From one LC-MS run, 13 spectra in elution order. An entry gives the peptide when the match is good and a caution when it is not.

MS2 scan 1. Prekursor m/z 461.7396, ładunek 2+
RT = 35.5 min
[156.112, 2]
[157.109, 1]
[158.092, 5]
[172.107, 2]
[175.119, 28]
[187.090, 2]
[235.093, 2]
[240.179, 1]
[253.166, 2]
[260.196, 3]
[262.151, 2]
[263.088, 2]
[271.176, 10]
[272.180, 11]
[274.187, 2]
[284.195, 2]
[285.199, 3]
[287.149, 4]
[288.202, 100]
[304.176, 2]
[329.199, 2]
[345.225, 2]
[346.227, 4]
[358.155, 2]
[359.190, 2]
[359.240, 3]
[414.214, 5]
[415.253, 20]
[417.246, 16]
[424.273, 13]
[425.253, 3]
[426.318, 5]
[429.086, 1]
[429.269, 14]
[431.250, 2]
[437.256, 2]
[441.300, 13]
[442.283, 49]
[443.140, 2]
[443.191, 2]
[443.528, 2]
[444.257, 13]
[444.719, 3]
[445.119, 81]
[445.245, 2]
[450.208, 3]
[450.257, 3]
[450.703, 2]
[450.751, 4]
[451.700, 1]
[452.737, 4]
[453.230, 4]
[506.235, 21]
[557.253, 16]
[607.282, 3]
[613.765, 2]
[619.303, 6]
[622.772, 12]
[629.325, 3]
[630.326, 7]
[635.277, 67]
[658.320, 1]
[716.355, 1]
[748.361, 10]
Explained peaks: 175.119 y1+ +R, 288.202 y2+ +I, 417.246 y3+ +E, 619.303 y5+ +SD, 304.176 b2+ +FR, 506.235 b4+ +SD, 635.277 b5+ +E, 748.361 b6+ +I, 157.109 y1-H2O+, 158.092 y1-NH3+, 271.176 y2-NH3+, 287.149 b2-NH3+, 607.282 a5+, 452.737 precursor-H2O++, 453.230 precursor-NH3++
Top hit: FRSDEIR (confidence 0.30)
Measured neutral mass: 921.465 Da

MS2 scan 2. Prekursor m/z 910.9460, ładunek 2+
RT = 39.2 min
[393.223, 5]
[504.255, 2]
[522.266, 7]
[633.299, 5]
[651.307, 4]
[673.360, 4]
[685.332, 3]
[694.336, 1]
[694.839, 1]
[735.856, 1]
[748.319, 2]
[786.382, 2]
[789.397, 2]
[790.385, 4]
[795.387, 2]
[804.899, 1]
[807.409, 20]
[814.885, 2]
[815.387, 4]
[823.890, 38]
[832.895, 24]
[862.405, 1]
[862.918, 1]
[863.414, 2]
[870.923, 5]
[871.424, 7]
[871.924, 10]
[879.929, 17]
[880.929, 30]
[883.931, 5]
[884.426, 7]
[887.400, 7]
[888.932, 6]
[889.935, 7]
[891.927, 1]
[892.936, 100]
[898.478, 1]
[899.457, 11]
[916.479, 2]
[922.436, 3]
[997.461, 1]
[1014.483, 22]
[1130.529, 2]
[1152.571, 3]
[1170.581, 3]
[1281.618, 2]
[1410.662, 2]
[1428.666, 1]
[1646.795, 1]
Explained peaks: no assignments
Top hit: not identified
Measured neutral mass: 1819.877 Da

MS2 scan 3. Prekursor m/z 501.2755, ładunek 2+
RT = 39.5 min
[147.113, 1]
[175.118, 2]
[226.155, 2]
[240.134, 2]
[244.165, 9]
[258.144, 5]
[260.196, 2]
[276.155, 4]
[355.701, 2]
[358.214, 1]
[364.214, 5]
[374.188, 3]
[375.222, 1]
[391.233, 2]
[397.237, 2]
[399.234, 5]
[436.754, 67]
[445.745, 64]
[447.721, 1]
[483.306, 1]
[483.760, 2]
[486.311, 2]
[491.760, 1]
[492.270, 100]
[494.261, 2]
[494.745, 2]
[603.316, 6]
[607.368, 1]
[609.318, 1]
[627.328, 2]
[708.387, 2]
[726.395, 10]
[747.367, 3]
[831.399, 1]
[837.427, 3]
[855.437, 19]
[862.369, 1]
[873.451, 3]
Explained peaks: 147.113 y1+ +K, 276.155 y2+ +E, 375.222 y3+ +V, 603.316 y5+ +PM, 436.754 y7++ +LR, 399.234 b3+ +ELR, 627.328 b5+ +PM, 726.395 b6+ +V, 855.437 b7+ +E, 258.144 y2-H2O+, 240.134 b4-NH3++, 609.318 b5-H2O+, 708.387 b6-H2O+, 837.427 b7-H2O+, 492.270 precursor-H2O++
Top hit: ELRPMVEK (confidence 0.85)
Elemental formula: C43H76N12O13S | Calculated monoisotopic mass: 1000.5376 Da | Bond coverage: 5 of 7 | Measured neutral mass: 1000.536 Da | Order not shown by the fragments: L2-R3, P4-M5

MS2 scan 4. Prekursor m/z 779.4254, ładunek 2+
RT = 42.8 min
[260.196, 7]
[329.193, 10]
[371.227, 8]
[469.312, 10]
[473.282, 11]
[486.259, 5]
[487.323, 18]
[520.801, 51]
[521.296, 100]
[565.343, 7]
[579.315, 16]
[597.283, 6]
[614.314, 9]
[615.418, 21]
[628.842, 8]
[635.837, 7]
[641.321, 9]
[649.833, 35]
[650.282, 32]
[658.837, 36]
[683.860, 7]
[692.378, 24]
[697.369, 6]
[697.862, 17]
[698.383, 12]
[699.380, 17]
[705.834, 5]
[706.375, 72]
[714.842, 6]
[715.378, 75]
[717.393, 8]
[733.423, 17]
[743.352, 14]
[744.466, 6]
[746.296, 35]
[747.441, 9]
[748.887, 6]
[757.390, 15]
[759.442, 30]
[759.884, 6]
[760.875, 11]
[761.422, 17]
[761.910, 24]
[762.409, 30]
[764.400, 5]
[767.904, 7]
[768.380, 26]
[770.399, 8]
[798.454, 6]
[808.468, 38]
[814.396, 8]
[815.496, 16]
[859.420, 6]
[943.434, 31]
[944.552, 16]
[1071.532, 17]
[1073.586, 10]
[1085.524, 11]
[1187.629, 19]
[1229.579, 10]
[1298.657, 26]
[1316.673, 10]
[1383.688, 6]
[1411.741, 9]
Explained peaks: no assignments
Top hit: none found
Measured neutral mass: 1556.836 Da

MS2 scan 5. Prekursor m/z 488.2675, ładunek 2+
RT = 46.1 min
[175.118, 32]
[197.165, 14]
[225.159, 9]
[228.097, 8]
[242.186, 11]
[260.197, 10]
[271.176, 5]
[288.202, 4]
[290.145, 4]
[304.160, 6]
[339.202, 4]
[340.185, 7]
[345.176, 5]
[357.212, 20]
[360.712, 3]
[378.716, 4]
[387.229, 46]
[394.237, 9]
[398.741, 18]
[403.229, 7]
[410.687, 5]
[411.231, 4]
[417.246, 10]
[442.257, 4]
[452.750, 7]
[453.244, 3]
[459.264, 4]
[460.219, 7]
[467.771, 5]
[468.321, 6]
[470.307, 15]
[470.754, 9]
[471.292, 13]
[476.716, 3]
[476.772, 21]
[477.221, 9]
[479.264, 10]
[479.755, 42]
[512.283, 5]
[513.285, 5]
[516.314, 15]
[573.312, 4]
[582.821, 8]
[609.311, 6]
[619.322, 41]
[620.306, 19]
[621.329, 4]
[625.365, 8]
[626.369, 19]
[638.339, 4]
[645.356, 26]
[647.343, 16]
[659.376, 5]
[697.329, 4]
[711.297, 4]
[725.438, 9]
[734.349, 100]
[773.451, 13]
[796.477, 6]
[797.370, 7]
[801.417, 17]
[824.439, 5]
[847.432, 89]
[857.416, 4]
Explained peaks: 175.118 y1+ +R, 304.160 y2+ +E, 417.246 y3+ +L, 619.322 y5+ +MA, 734.349 y6+ +D, 847.432 y7+ +I, 242.186 b2+ +KI, 357.212 b3+ +D, 801.417 b7+, 225.159 b2-NH3+, 339.202 b3-H2O+, 340.185 b3-NH3+, 479.264 precursor-H2O++, 479.755 precursor-NH3++
Top hit: KIDMALER (confidence 0.80)
Measured neutral mass: 974.520 Da

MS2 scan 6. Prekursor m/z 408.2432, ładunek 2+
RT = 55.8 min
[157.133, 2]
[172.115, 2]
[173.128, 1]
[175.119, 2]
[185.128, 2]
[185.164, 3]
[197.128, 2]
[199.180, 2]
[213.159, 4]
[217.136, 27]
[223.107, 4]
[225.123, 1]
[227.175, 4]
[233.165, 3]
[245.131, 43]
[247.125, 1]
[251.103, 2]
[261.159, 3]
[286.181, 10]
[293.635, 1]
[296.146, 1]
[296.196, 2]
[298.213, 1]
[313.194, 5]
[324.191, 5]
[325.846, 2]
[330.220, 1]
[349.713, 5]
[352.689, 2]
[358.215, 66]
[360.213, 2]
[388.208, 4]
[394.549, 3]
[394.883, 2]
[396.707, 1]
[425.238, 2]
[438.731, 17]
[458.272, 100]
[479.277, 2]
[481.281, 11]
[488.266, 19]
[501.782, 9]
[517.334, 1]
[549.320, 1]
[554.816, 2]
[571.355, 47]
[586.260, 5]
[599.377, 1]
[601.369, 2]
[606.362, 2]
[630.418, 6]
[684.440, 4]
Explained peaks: 175.119 y1+ +R, 458.272 y4+ +PVS, 571.355 y5+ +I, 286.181 y5++, 684.440 y6+ +L, 245.131 b2+ +ML, 358.215 b3+ +I, 217.136 a2+, 330.220 a3+, 197.128 internal PV, 199.180 internal LI-CO, 227.175 internal LI
Top hit: MLIPVSR (confidence 0.40)
Measured neutral mass: 814.472 Da

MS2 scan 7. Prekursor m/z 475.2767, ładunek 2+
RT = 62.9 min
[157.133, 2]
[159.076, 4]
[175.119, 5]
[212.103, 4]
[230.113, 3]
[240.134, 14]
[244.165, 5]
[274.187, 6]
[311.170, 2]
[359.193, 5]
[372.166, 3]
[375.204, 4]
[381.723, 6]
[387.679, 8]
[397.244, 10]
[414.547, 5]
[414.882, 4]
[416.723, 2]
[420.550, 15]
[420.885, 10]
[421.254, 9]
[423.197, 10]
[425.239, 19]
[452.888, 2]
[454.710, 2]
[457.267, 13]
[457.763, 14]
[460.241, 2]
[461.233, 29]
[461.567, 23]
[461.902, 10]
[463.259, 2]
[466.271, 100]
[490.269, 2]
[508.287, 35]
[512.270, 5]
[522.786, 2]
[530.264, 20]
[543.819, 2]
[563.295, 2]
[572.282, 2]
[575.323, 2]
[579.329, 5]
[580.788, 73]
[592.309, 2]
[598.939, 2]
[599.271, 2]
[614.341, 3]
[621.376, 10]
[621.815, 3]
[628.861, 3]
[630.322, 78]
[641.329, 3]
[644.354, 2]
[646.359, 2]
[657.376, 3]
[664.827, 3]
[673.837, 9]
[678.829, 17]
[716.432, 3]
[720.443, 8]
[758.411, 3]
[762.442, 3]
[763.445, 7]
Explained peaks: 175.119 y1+ +R, 274.187 y2+ +V, 421.254 y3+ +F, 508.287 y4+ +S, 621.376 y5+ +I, 720.443 y6+ +V, 230.113 b2+ +QT, 212.103 b2-H2O+, 311.170 b3-H2O+, 425.239 b4-NH3+, 512.270 b5-NH3+, 758.411 b7-NH3+, 466.271 precursor-H2O++
Top hit: QTVISFVR (confidence 0.45) or QTVLSFVR (confidence 0.45)
The sequence fits with Ile and with Leu.
Measured neutral mass: 948.539 Da

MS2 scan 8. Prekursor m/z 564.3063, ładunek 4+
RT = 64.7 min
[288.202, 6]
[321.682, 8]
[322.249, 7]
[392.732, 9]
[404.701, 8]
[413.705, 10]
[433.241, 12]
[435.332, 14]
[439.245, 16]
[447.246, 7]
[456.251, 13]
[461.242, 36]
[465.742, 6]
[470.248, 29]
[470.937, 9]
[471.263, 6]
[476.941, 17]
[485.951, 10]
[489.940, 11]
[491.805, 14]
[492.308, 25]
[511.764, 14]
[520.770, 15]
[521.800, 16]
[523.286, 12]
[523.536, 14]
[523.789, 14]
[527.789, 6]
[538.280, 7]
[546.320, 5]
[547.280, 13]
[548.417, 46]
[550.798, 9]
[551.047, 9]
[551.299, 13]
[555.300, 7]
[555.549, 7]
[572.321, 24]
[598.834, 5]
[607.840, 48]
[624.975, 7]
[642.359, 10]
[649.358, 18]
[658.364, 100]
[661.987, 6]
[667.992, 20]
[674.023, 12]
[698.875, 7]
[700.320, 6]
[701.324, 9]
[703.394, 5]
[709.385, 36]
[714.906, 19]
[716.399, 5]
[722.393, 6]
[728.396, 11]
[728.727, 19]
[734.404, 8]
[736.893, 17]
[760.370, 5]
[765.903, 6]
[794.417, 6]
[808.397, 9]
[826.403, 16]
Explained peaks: 521.800 y9++, 572.321 y10++ +T, 607.840 y11++ +A, 658.364 y12++ +T, 439.245 y12+++, 714.906 y13++ +I, 476.941 y13+++, 709.385 y19+++, 728.396 y20+++ +G, 826.403 b8+, 413.705 b8++, 470.248 b9++ +I, 520.770 b10++ +T, 456.251 y8-H2O++, 598.834 y11-H2O++, 649.358 y12-H2O++, 808.397 b8-H2O+, 404.701 b8-H2O++, 461.242 b9-H2O++, 511.764 b10-H2O++, 547.280 b11-H2O++, 728.727 y20+++ isotope
Top hit: AGSDRPEIITATIRPEEALSK (confidence 0.90)
Elemental formula: C96H164N28O34 | Calculated monoisotopic mass: 2253.1965 Da | Bond coverage: 7 of 20 | Measured neutral mass: 2253.196 Da | Order not shown by the fragments: S3-I8, I13-K21

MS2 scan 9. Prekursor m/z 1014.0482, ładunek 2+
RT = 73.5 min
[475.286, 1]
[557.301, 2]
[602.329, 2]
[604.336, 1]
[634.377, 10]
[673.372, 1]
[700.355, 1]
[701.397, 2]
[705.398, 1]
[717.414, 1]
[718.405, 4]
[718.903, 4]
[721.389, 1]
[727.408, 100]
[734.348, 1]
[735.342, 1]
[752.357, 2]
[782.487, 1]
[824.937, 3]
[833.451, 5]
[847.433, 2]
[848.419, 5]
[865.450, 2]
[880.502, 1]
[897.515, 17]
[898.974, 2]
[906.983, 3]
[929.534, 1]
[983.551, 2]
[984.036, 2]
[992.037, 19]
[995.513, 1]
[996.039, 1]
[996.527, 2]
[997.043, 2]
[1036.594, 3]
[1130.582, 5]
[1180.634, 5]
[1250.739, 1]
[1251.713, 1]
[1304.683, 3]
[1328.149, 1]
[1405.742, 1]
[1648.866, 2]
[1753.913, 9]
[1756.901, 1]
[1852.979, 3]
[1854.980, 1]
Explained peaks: 602.329 y5+, 701.397 y6+ +V, 897.515 y8+ +PV, 634.377 y11++ +TLR, 727.408 y13++ +GE, 833.451 y15++ +PD, 906.983 y16++ +F, 1130.582 b10+, 1753.913 b16+, 1852.979 b17+ +V, 1036.594 y9-NH3+, 718.405 y13-H2O++, 718.903 y13-NH3++, 1648.866 y15-NH3+, 824.937 y15-NH3++
Top hit: TLFPDGETLRPVVAQEVR (confidence 0.99)
Elemental formula: C90H147N25O28 | Calculated monoisotopic mass: 2026.0847 Da | Bond coverage: 9 of 17 | Measured neutral mass: 2026.082 Da | Order not shown by the fragments: T1-L2, P4-D5, G6-E7, T8-R10, P11-V12, A14-E16

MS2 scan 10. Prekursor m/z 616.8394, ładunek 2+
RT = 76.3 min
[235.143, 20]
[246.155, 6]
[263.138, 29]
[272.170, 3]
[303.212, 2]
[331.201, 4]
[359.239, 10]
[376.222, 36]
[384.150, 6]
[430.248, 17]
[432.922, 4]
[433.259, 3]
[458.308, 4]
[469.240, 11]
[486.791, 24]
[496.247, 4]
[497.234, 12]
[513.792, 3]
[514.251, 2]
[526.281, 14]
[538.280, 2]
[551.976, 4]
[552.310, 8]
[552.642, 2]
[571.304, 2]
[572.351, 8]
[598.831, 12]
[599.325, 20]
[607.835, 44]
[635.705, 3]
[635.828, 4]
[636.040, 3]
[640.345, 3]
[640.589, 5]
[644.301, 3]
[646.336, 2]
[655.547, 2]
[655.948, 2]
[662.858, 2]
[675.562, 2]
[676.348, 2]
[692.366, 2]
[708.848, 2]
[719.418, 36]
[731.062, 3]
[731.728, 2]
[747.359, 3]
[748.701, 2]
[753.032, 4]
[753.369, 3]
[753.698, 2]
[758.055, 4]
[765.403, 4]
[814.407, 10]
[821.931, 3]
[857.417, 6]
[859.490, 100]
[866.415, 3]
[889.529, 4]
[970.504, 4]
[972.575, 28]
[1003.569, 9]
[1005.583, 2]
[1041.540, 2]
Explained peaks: 246.155 y2+ +AR, 359.239 y3+ +L, 458.308 y4+ +V, 572.351 y5+ +N, 719.418 y6+ +F, 889.529 y8+ +GI, 1003.569 y9+ +N, 384.150 b4-NH3+, 496.247 b5-H2O+, 497.234 b5-NH3+, 644.301 b6-NH3+, 857.417 b8-NH3+, 970.504 b9-NH3+, 1041.540 b10-NH3+, 607.835 precursor-H2O++
Top hit: QTNGIFNVLAR (confidence 0.99)
Elemental formula: C54H89N17O16 | Calculated monoisotopic mass: 1231.6673 Da | Bond coverage: 7 of 10 | Measured neutral mass: 1231.664 Da | Order not shown by the fragments: Q1-T2, G4-I5, A10-R11

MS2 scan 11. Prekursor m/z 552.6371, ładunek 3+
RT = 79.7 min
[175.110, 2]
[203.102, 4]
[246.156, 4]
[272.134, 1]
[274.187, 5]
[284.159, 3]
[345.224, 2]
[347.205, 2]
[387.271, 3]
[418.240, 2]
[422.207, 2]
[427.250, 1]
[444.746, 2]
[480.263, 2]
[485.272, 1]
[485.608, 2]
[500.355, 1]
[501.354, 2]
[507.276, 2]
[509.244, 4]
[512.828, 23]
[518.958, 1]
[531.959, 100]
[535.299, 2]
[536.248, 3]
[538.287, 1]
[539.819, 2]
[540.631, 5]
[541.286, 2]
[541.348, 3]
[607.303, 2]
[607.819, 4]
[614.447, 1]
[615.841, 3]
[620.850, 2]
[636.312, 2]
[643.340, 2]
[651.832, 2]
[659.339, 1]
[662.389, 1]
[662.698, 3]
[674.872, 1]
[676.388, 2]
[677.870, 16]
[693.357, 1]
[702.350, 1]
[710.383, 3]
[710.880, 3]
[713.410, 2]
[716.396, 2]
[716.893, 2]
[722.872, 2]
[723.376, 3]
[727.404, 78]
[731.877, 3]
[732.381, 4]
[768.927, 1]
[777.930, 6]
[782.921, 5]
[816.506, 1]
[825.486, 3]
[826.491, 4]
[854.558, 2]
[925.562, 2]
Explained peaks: 620.850 y11++, 677.870 y12++ +N, 727.404 y13++ +V, 485.272 y13+++, 777.930 y14++ +T, 518.958 y14+++, 203.102 b2+ +TT, 768.927 y14-H2O++, 284.159 b3-H2O+, 175.110 a2+, 485.608 y13+++ isotope
Top hit: TTVNYALATFDALKK (confidence 0.40)
Measured neutral mass: 1654.889 Da

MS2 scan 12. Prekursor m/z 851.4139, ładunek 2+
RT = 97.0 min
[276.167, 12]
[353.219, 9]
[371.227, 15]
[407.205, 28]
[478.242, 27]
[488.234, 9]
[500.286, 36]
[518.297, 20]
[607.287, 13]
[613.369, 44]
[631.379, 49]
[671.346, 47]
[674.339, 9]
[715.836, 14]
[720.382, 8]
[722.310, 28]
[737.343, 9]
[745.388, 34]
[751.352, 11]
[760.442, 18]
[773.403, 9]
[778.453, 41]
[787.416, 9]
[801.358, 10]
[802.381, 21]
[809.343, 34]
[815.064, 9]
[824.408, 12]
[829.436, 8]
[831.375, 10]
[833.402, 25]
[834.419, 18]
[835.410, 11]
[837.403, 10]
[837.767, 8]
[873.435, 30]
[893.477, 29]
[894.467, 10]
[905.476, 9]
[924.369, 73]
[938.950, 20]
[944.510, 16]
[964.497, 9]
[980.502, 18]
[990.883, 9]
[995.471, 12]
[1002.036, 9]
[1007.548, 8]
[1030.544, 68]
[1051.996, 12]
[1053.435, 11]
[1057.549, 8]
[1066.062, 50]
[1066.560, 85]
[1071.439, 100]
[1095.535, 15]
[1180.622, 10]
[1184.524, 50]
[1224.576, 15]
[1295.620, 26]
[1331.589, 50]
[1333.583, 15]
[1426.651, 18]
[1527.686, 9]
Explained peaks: no assignments
Top hit: unknown
Measured neutral mass: 1700.813 Da

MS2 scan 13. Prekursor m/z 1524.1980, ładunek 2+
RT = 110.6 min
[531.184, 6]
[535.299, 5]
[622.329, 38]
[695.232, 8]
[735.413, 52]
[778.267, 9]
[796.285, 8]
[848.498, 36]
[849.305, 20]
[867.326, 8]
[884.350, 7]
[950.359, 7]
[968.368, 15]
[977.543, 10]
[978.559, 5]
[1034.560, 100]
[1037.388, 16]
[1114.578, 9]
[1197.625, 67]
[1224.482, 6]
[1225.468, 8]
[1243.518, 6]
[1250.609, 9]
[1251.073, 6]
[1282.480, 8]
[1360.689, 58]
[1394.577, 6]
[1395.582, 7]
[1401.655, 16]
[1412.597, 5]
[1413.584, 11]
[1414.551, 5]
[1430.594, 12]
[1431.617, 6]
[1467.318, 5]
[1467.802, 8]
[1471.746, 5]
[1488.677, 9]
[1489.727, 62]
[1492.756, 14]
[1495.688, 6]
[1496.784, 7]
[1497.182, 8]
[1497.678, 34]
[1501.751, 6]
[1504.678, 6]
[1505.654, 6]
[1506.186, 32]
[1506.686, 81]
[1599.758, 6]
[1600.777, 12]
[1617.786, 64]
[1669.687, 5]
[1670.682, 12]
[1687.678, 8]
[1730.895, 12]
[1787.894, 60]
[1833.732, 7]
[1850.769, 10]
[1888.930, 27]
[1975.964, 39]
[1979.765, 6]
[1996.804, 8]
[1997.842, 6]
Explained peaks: no assignments
Top hit: no peptide assigned
Measured neutral mass: 3046.381 Da

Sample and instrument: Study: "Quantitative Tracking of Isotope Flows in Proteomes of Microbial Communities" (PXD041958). Sample conditions: organism: acid mine drainage microbial community; material: biofilm; time: time point 0; setting: laboratory bioreactor, 40 °C, aerobic. Proteins were digested with trypsin. Recorded with CID fragmentation (instrument: LTQ Orbitrap Velos).